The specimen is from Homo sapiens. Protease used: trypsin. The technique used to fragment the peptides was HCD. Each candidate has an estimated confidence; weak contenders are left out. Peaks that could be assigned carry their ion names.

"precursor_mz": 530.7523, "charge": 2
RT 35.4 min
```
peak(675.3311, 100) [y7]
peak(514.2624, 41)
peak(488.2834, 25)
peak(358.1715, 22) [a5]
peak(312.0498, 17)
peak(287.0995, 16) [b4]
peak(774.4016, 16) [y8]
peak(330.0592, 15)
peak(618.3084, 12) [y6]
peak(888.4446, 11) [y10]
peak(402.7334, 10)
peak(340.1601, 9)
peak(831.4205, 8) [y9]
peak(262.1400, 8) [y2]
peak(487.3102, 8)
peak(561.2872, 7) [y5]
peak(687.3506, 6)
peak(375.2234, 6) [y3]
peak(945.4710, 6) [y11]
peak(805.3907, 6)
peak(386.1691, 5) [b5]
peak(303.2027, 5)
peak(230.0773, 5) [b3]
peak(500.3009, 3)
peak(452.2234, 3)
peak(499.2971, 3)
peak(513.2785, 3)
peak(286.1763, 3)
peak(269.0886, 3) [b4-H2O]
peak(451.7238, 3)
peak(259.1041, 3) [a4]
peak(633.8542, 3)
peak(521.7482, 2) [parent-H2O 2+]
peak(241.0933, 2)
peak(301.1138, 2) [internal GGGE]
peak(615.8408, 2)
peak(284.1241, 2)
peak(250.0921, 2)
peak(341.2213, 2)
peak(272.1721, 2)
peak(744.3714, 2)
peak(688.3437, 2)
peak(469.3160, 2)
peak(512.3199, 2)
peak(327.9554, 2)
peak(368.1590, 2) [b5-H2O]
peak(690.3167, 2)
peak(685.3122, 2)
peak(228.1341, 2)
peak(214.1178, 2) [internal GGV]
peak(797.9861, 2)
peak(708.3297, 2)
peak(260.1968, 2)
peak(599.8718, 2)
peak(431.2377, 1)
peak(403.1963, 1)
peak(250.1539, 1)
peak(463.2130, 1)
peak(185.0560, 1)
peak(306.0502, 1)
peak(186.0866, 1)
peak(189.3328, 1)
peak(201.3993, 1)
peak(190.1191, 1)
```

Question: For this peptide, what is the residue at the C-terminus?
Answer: K = lysine.

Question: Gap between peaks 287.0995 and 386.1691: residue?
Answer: The peaks are 99.0696 apart, matching valine (V) with residue mass 99.0684.

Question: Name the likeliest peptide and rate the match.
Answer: N(deam)GGGVGGGELDK (0.99)